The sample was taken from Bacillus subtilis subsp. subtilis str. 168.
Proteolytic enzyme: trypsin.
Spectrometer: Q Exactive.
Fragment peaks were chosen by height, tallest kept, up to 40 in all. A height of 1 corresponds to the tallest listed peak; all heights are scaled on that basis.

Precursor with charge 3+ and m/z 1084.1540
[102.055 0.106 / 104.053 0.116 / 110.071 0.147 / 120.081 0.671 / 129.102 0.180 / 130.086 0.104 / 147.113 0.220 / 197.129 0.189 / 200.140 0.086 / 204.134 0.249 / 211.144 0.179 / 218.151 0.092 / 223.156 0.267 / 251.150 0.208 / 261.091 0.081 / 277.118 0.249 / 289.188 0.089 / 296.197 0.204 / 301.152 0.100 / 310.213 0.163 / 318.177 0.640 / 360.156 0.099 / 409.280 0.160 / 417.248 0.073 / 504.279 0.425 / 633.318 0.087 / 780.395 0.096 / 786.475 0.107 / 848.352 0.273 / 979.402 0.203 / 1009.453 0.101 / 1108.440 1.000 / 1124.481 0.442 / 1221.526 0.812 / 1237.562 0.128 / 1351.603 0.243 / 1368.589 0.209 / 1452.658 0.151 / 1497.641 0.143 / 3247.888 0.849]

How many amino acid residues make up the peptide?
28 residues in total.

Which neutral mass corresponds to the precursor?
3249.440 Da; that is (m/z − 1.00728) times 3.

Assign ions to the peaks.
147.113 = y1 +K | 204.134 = y2 +G | 318.177 = y3 +N | 417.248 = y4 +V | 504.279 = y5 +S | 633.318 = y6 +E | 780.395 = y7 +F | 1009.453 = y9 +ND | 1124.481 = y10 +D | 1237.562 = y11 +I | 1351.603 = y12 +N | 1452.658 = y13 +T | 251.150 = b2 +HI | 848.352 = b7 | 979.402 = b8 +M | 1108.440 = b9 +E | 1221.526 = b10 +I | 1368.589 = b11 +F | 1497.641 = b12 +E | 129.102 = y1-H2O | 130.086 = y1-NH3 | 301.152 = y3-NH3 | 223.156 = a2 | 261.091 = internal ME | 277.118 = internal FE | 102.055 = Imm-E | 104.053 = Imm-M | 110.071 = Imm-H | 120.081 = Imm-F

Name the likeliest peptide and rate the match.
HIYGDDFMEIFETSLTNIDNDFESVNGK
Reliability: almost certain, 99%

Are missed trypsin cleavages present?
Zero.

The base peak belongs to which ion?
m/z 1108.440 corresponds to b9, i.e. the first 9 residues (HIYGDDFME), charge 1+.

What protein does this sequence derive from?
DNA-binding transcriptional repressor ScoC (hpr, P11065), residues 154 to 181.

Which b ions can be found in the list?
b2, b7, b8, b9, b10, b11 and b12.